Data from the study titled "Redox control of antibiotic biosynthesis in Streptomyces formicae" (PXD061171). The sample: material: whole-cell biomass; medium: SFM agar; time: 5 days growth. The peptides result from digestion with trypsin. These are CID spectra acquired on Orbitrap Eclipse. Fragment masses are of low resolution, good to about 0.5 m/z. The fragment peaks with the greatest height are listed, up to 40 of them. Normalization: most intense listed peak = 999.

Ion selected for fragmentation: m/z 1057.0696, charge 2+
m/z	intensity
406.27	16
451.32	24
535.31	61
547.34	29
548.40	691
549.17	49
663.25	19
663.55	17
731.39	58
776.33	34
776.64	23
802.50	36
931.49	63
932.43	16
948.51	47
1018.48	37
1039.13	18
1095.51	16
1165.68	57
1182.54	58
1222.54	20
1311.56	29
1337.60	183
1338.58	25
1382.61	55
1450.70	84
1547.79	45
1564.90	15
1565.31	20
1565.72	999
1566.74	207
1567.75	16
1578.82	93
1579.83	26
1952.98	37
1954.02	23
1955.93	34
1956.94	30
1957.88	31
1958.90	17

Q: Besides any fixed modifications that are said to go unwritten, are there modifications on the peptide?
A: Yes - a TMTpro tag on the N-terminus and a TMTpro tag on K14.

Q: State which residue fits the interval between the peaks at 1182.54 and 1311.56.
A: The observed gap, 129.02, agrees with the residue mass of glutamate (E), 129.04.

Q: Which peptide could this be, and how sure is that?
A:
  [+304.2071]-TEPVAESFGDIDPK[+304.2071]	secure, 99%

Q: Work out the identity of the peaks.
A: b1 (406.27) | y1 (451.32) | b2 (535.31) | y2 or y7 2+ (548.40) | b4 (731.39) | y4 (776.33) | b5 (802.50) | y6 (948.51) | b7 (1018.48) | y8 (1182.54) | b9 (1222.54) | y9 (1311.56) | b10 (1337.60) | b10 iso1 (1338.58) | y10 (1382.61) | b11 (1450.70) | b12-H2O (1547.79) | b12 (1565.72) | b12 iso1 (1566.74) | y12 (1578.82) | y12 iso1 (1579.83)

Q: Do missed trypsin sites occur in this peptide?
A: There are none.

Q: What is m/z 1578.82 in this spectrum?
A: The signal at m/z 1578.82 corresponds to y12, namely the last 12 residues (PVAESFGDIDPK), charge 1+.

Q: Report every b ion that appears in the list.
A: b1, b2, b4, b5, b7, b9, b10, b11 and b12.